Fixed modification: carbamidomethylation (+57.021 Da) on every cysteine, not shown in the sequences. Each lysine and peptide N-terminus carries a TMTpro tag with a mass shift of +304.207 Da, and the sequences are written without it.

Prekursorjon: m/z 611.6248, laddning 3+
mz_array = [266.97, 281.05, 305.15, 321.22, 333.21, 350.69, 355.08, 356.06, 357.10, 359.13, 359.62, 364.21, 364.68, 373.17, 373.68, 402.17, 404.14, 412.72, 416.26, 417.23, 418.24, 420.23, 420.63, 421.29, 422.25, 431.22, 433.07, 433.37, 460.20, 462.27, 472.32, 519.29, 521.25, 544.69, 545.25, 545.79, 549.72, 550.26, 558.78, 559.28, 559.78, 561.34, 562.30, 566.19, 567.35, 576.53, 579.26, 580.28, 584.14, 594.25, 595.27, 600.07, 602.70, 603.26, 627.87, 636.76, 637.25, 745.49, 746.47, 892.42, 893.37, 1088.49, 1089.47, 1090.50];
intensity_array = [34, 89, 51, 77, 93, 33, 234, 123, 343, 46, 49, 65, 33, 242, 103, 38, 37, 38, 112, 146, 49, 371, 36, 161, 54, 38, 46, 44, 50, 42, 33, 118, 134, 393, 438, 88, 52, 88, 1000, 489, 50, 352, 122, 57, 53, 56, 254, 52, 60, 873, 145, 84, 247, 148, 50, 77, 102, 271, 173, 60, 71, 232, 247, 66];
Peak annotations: b1 at 433.37, y4-H2O at 472.32, y10++ at 544.69, b2 at 561.34, b2 M+1 at 562.30, y11-H2O++ at 579.26, y12++ at 637.25, b4 at 745.49, y8 at 892.42, y10 at 1088.49
Interpretation: QQPSPVDDDGEDAR - fairly high
Error: +0.9 ppm; Cleavages seen: 4 of 13; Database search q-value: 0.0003; Protein: Amino acid/metabolite permease in hypothetical Actinobacterial gene cluster, BAT1-like (KY5_6453, A0A291QID0)

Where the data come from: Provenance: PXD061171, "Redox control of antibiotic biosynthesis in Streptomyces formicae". In terms of species, the sample is from Streptomyces formicae. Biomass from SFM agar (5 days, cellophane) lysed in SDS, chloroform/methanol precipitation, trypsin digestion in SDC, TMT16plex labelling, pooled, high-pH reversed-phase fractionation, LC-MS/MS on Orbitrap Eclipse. Experimental condition: material: whole-cell biomass; medium: SFM agar; time: 5 days growth. The enzyme used for digestion was trypsin. Acquired on Orbitrap Eclipse with CID. Fragments were measured at unit resolution, so match them within 0.5 m/z.